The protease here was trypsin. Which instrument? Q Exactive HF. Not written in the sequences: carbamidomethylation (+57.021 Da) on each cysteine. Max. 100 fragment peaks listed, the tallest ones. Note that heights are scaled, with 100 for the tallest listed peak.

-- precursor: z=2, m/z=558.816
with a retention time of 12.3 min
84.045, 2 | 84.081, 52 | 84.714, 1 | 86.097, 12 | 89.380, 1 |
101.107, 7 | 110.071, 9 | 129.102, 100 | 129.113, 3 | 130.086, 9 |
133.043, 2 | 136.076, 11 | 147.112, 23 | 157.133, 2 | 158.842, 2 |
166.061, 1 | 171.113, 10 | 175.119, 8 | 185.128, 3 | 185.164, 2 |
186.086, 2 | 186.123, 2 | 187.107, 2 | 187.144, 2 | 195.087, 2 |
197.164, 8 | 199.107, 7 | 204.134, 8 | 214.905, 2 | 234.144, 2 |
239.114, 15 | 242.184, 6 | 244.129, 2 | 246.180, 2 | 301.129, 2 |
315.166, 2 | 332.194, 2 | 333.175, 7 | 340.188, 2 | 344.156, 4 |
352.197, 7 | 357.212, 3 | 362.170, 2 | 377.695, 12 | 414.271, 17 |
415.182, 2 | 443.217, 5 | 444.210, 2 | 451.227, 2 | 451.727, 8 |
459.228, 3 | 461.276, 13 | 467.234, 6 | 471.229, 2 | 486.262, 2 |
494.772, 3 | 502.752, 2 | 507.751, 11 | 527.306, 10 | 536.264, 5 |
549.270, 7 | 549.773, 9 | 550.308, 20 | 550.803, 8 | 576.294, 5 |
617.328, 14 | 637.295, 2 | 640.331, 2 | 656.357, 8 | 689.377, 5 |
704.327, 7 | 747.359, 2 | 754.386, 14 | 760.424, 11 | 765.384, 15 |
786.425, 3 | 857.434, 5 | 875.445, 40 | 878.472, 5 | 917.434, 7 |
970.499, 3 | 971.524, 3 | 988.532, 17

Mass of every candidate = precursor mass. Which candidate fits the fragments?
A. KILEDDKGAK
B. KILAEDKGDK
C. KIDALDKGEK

The answer is C, KIDALDKGEK.

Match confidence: probable, 95%
Annotated peaks: 147.112 [y1], 333.175 [y3], 461.276 [y4], 576.294 [y5], 689.377 [y6], 760.424 [y7], 875.445 [y8], 988.532 [y9], 494.772 [y9(2+)], 242.184 [b2], 357.212 [b3], 656.357 [b6], 129.102 [y1-H2O], 130.086 [y1-NH3], 315.166 [y3-H2O], 857.434 [y8-H2O], 486.262 [y9-NH3(2+)], 340.188 [b3-NH3], 101.107 [a1], 550.308 [prec-NH3(2+)], 415.182 [int DALD], 84.045 [immonium E-H2O], 84.081 [immonium K-NH3], 86.097 [immonium L/I]
Probably mixed in: TPYHGVEQGK (2+, m/z 558.28): 199.107 [b2], 204.134 [y2], 332.194 [y3], 362.170 [b3], 617.328 [y6], 754.386 [y7]